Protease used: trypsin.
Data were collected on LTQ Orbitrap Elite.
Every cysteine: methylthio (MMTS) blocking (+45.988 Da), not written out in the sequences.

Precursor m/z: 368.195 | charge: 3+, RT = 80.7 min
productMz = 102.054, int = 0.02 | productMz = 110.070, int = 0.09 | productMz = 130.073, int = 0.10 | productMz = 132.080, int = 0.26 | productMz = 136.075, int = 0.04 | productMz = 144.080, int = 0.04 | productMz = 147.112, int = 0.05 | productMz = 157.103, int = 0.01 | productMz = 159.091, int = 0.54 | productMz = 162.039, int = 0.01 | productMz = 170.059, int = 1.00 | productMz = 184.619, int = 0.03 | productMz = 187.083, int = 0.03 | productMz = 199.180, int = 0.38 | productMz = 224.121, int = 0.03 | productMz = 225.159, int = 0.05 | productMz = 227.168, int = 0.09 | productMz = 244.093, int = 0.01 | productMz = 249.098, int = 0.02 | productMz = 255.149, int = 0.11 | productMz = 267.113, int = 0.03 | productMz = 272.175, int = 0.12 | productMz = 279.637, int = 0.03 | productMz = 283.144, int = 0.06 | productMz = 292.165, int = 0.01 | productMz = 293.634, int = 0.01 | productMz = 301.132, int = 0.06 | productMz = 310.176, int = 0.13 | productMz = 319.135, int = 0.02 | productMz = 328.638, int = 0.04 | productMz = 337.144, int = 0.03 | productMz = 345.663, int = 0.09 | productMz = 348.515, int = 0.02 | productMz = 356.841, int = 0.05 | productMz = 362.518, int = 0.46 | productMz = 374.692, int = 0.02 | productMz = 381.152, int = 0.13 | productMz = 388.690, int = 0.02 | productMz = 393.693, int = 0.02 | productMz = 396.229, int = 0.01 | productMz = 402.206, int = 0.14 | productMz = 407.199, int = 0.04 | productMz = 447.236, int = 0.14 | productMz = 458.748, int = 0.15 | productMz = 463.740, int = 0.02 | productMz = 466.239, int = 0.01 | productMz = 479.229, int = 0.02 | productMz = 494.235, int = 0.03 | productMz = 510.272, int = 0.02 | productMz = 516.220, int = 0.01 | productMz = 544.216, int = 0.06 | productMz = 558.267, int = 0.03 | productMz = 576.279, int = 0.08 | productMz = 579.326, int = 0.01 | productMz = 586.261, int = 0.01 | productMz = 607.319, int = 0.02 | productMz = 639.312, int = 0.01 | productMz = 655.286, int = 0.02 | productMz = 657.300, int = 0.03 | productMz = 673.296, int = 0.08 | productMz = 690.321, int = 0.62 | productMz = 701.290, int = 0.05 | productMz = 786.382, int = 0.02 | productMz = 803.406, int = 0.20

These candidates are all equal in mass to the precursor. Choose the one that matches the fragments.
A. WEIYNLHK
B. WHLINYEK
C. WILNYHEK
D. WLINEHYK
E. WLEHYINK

D = WLINEHYK. Count of matched b and y ions: 2 for A, 2 for B, 7 for C, 10 for D and 4 for E.

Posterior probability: 0.99
Fragment matches: 102.05 (E immonium) | 110.07 (H immonium) | 136.08 (Y immonium) | 147.11 (y1) | 159.09 (W immonium) | 224.12 (y3++) | 244.09 (internal NE) | 272.18 (a2) | 279.64 (y4-H2O++) | 292.17 (y2-H2O) | 301.13 (internal HY) | 310.18 (y2) | 345.66 (y5++) | 362.52 (precursor-NH3+++) | 381.15 (internal NEH) | 388.69 (b6-NH3++) | 393.69 (y6-NH3++) | 402.21 (y6++) | 447.24 (y3) | 458.75 (y7++) | 494.24 (internal INEH) | 510.27 (b4-NH3) | 544.22 (internal NEHY) | 558.27 (y4-H2O) | 576.28 (y4) | 639.31 (b5-NH3) | 673.30 (y5-NH3) | 690.32 (y5) | 786.38 (y6-NH3) | 803.41 (y6)